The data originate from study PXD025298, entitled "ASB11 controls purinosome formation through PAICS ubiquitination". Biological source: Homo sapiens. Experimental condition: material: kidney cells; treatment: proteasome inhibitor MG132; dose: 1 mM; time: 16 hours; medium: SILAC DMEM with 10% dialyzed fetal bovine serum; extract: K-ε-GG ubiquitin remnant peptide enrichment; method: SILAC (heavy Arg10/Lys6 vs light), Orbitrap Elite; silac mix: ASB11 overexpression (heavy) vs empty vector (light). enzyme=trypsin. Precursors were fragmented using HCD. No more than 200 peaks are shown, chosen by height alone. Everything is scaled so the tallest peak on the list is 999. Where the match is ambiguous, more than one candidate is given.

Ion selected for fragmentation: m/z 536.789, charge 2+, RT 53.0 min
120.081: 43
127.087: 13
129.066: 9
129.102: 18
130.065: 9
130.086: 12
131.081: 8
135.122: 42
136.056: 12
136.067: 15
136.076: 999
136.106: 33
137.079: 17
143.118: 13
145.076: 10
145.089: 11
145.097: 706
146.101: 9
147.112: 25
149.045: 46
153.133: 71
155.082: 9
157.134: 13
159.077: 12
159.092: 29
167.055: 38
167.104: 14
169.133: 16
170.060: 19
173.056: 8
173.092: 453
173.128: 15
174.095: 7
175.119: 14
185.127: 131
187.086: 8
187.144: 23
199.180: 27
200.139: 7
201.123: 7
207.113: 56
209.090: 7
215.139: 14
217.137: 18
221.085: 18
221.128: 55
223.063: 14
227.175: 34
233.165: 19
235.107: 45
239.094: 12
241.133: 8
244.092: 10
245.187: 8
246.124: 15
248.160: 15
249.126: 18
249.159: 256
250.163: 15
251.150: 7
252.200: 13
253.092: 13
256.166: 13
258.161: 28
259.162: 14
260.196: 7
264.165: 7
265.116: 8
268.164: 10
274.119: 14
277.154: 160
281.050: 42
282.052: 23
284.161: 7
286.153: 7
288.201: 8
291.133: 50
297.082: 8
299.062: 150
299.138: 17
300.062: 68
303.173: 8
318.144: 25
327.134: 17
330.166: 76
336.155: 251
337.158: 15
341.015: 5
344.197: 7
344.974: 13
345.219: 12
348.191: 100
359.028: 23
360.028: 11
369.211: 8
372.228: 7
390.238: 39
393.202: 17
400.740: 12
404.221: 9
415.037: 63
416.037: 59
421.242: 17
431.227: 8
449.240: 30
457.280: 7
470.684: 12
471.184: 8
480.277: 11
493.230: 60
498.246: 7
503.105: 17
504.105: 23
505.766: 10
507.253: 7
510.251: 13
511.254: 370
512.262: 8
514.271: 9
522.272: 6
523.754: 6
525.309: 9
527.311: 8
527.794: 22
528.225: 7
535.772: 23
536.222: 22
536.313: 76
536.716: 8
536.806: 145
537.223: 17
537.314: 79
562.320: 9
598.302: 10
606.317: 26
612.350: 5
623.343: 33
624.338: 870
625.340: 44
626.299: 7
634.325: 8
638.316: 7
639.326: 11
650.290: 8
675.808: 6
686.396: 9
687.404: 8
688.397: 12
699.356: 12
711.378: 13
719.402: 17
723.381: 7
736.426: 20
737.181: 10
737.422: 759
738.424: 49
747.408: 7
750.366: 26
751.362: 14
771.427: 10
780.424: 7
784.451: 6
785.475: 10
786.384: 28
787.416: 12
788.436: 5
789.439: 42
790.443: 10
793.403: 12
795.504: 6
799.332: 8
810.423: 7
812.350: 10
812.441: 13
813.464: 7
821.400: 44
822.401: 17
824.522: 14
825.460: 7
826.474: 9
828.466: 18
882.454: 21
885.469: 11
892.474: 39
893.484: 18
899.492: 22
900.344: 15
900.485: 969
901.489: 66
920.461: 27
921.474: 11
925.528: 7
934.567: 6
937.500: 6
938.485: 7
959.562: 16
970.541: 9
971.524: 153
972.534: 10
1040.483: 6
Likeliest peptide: TAYLLYYR[Label:13C(6)15N(4)]
Certainty: secure
Lower-ranked matches: none close
PTMs: a heavy SILAC label on R8 | Matched intensity: 69% | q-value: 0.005
Fragment assignments: 136.076: Imm-Y | 137.079: Imm-Y isotope | 145.097: a2+ | 146.101: a2+ isotope | 155.082: b2-H2O+ | 173.092: b2+ | 174.095: b2+ isotope | 185.127: y1+ | 199.180: internal LL-CO | 207.113: internal AY-CO | 227.175: internal LL | 235.107: internal AY | 249.159: internal YL-CO | 250.163: internal YL-CO isotope | 277.154: internal YL | 299.138: internal YY-CO | 318.144: b3-H2O+ | 327.134: internal YY | 336.155: b3+ | 337.158: b3+ isotope | 348.191: y2+ | 369.211: y5++ | 390.238: internal YLL | 421.242: a4+ | 431.227: b4-H2O+ | 449.240: b4+ | 511.254: y3+ | 512.262: y3+ isotope | 562.320: b5+ | 624.338: y4+ | 625.340: y4+ isotope | 737.422: y5+ | 738.424: y5+ isotope | 900.485: y6+ | 901.489: y6+ isotope | 971.524: y7+ | 972.534: y7+ isotope